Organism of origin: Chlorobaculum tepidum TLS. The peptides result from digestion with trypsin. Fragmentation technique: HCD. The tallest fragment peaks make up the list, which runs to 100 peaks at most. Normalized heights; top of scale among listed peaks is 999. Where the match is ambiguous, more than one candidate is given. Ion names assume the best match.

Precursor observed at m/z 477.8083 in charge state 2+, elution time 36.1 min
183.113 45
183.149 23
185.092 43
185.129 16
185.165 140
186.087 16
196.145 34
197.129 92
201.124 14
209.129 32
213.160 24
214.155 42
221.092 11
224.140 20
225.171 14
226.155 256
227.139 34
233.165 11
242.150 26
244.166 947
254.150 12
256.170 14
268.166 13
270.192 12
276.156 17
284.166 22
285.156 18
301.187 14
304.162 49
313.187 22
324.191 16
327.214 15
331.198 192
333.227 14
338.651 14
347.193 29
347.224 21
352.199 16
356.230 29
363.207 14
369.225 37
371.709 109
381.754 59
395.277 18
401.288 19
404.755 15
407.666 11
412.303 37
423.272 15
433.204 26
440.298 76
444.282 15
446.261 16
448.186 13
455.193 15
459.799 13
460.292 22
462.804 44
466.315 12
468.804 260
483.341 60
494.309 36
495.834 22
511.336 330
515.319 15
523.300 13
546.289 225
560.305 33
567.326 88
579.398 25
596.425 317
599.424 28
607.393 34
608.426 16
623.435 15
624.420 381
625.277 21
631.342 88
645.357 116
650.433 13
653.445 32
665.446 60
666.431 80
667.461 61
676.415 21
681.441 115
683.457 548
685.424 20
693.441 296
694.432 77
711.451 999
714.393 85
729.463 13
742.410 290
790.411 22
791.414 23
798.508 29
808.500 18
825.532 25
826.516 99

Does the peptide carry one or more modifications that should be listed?
No reportable modification.

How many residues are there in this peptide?
The peptide is 9 residues long.

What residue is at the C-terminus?
K, that is, lysine.

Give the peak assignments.
| m/z | ion |
|---|---|
| 244.17 | y2 +PK |
| 331.20 | y3 +S |
| 444.28 | y4 +L |
| 515.32 | y5 +A |
| 685.42 | y7 +GI |
| 798.51 | y8 +L |
| 270.19 | b2 +RL |
| 327.21 | b3 +G |
| 440.30 | b4 +I |
| 511.34 | b5 +A |
| 256.17 | b5^2 |
| 624.42 | b6 +L |
| 711.45 | b7 +S |
| 356.23 | b7^2 |
| 808.50 | b8 +P |
| 404.76 | b8^2 |
| 226.16 | y2-18 |
| 227.14 | y2-17 |
| 313.19 | y3-18 |
| 423.27 | b4-17 |
| 494.31 | b5-17 |
| 607.39 | b6-17 |
| 693.44 | b7-18 |
| 694.43 | b7-17 |
| 347.22 | b7-18^2 |
| 412.30 | a4 |
| 483.34 | a5 |
| 596.43 | a6 |
| 683.46 | a7 |
| 468.80 | parent-18^2 |
| 183.11 | LS-18 internal |
| 185.09 | SP internal |
| 185.13 | IA internal |
| 201.12 | LS internal |
| 242.15 | GIA internal |

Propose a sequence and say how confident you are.
1) RLGIALSPK [almost certain, 99%]

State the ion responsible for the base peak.
The signal at m/z 711.451 corresponds to b7, namely the first 7 residues (RLGIALS), charge 1+.

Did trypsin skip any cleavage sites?
It contains 1, located after R1.

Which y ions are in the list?
y2, y3, y4, y5, y7 and y8.